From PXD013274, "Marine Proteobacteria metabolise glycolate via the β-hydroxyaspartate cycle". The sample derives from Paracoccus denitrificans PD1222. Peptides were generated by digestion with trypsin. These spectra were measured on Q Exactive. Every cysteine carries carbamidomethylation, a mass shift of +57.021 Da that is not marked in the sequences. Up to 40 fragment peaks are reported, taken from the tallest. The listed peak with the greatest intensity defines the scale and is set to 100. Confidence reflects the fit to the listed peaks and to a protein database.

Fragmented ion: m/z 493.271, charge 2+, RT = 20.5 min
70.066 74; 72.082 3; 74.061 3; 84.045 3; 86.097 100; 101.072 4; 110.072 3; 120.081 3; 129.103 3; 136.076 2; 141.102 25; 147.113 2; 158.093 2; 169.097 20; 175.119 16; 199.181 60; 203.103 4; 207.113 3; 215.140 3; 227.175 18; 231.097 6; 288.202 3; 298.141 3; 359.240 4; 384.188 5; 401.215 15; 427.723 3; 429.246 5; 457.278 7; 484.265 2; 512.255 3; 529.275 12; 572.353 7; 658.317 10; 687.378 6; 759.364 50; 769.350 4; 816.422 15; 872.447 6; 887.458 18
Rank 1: LLTEQPER - 99%
Mods: none
Molecular formula: C42H72N12O15
Bond coverage: 6 of 7
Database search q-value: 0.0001
Taxon: Paracoccus denitrificans
Measured neutral mass: 984.527 Da
Residues the ladder does not order: P6-E7
Fragment annotation: 86.097 [Imm-L/I], 70.066 [Imm-P], 199.181 [a(2)], 759.364 [y(6)], 227.175 [b(2)], 175.119 [y(1)], 401.215 [y(3)], 529.275 [y(4)], 658.317 [y(5)], 872.447 [y(7)], 231.097 [internal TE], 384.188 [y(3)-NH3], 203.103 [internal TE-CO], 101.072 [Imm-Q], 74.061 [Imm-T], 427.723 [y(7)-H2O 2+], 215.140 [internal LT], 84.045 [Imm-E-H2O], 484.265 [p-H2O 2+], 158.093 [y(1)-NH3]